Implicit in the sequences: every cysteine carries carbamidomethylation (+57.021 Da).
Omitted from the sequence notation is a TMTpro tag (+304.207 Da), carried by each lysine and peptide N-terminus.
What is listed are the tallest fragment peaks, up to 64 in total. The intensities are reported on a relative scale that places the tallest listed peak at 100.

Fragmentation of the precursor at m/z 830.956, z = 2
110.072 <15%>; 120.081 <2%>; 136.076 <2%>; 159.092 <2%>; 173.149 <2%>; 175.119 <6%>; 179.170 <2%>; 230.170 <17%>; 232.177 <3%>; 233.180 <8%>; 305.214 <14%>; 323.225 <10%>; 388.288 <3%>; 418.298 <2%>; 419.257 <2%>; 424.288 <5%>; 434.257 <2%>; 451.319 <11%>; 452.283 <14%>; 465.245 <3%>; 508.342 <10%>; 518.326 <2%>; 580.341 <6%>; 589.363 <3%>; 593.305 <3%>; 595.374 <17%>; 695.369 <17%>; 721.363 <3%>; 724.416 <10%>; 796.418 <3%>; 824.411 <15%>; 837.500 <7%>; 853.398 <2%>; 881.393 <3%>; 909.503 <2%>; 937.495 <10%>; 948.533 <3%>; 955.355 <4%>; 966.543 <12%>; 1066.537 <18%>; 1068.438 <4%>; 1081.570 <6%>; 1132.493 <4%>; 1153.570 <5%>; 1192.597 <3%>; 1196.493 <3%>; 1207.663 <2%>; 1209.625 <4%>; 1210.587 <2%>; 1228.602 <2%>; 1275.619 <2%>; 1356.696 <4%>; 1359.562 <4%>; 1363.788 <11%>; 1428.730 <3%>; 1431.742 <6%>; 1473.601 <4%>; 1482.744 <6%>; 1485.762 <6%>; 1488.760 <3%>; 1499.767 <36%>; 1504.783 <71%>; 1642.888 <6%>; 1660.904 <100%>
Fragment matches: y1 at 451.319 | y2 at 508.342 | y3 at 595.374 | y4 at 724.416 | y5 at 837.500 | y5^2+ at 419.257 | y6 at 966.543 | y7 at 1081.570 | y8 at 1209.625 | b1 at 452.283 | b2 at 580.341 | b3 at 695.369 | b4 at 824.411 | b5 at 937.495 | b6 at 1066.537 | b7 at 1153.570 | b8 at 1210.587 | y6-18 at 948.533 | a1 at 424.288 | a4 at 796.418 | a5 at 909.503 | prec at 1660.904 | Imm-F at 120.081 | intact tag at 305.214
ID: FQDELESGK, probability 99%
Modifications: only the fixed ones
Explained intensity: 52%
Bond coverage: 8 of 8
Protein's organism: Python bivittatus
Measured neutral mass: 1659.897 Da
Residues the ladder does not order: none

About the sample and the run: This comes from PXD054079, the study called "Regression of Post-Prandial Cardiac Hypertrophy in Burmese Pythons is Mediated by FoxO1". The sample material stems from Python bivittatus. Experimental condition: material: heart ventricle tissue; mixed: pooled feeding timepoints (TMT multiplex). Protein cleavage by trypsin. Acquisition was done on Q Exactive HF-X. Peaks come from MaxQuant's processed lists, in which most multiply charged fragments are given as 1+.